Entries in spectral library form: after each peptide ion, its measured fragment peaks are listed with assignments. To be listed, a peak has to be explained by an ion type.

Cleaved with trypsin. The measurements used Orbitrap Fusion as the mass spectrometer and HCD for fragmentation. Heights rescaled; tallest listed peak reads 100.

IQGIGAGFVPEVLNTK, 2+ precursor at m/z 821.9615
147.113 56 y1
225.123 26 b2-NH3
242.149 62 b2
299.171 100 b3
362.202 22 y3
475.287 20 y4
800.450 95 y7
899.516 20 y8
1103.608 45 y10
1231.659 38 y12
Confidence: very high

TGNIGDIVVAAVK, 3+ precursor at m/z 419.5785
115.086 3 int. AA-CO
129.102 25 y1-H2O
130.086 27 y1-NH3
131.081 5 a2
143.081 4 int. AA
143.118 25 int. IG-CO
147.113 42 y1
159.076 12 b2
171.113 27 int. IG
171.149 17 int. VV-CO
172.071 3 int. GN
173.055 4 int. GD
185.164 7 int. IV-CO
199.144 10 int. VV
200.139 11 int. NI-CO
201.123 14 int. DI-CO
213.160 4 int. IV
228.134 6 int. NI
228.170 7 y2-H2O
229.118 6 int. DI
242.150 52 int. VAA
244.165 4 y5^2+
246.181 39 y2
270.181 18 int. VVA
273.119 35 b3
286.139 10 int. IGD
317.218 34 y3
341.218 31 int. VVAA
358.208 16 a4
369.176 5 b4-NH3
386.203 14 b4
388.255 75 y4
399.224 3 int. IGDI
426.198 4 b5-NH3
443.224 5 b5
487.323 100 y5
540.240 8 b6-H2O
541.225 17 b6-NH3
558.250 28 b6
586.391 46 y6
654.309 15 b7-NH3
671.334 11 b7
699.475 4 y7
Confidence: very high

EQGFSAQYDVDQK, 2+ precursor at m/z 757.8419
129.102 67 y1-H2O
130.086 28 y1-NH3
136.075 50 imm. Y
147.112 63 y1
159.076 12 int. SA
200.102 20 int. AQ
216.097 15 int. DQ-CO
230.113 14 a2
235.108 9 int. FS
240.097 93 b2-H2O
241.081 17 b2-NH3
244.092 19 int. DQ
257.160 22 y2-H2O
258.108 32 b2
258.144 44 y2-NH3
275.171 44 y2
279.097 9 int. YD
292.128 19 int. QY
297.119 100 b3-H2O
315.129 18 b3
390.198 47 y3
407.156 10 int. QYD
444.187 19 b4-H2O
489.265 29 y4
531.219 18 b5-H2O
604.292 27 y5
767.355 39 y6
877.399 9 y7-H2O
878.387 17 y7-NH3
895.412 20 y7
966.450 36 y8
1053.481 65 y9
1200.546 9 y10
1257.570 31 y11
Confidence: very high